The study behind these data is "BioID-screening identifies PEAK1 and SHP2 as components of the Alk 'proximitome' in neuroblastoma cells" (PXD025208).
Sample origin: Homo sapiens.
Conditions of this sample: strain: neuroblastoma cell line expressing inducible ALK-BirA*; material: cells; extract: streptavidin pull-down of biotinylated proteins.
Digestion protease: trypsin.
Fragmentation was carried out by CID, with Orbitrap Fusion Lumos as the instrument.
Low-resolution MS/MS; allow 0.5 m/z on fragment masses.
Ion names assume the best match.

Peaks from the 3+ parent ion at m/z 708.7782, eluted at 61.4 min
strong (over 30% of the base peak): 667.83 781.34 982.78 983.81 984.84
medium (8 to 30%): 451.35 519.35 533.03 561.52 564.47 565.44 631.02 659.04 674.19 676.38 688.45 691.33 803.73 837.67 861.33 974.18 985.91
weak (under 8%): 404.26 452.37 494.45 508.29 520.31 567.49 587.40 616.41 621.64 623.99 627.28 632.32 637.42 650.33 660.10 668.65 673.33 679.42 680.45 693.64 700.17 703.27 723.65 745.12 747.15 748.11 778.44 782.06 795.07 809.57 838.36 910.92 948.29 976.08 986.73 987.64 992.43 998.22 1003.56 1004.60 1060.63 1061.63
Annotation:
404.26 b1
451.35 y1
452.37 y1 13C
519.35 b2
520.31 b2 13C
533.03 b4^2
561.52 b5^2
564.47 y2
565.44 y2 13C
632.32 b3
674.19 b7^2
679.42 y3
680.45 y3 13C
723.65 b8^2
747.15 y8^2
778.44 y4
781.34 b9^2
803.73 y9^2
837.67 b10^2
861.33 y10^2
1003.56 y6
1004.60 y6 13C
1060.63 y7
Peptide: (tmtpro)-VDLK(tmtpro)GPQVDIK(tmtpro)
Assignment confidence: very high, 99%
Formula: C78[13C]21H169N17[15N]6O26 | Mass error: -0.4 ppm | Backbone bonds with an ion: 9 of 10 | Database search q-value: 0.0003 | Protein: Protein AHNAK2 (AHNAK2, Q8IVF2) | Species: Homo sapiens | Precursor neutral mass: 2123.313 Da | Order taken from the database: P6-Q7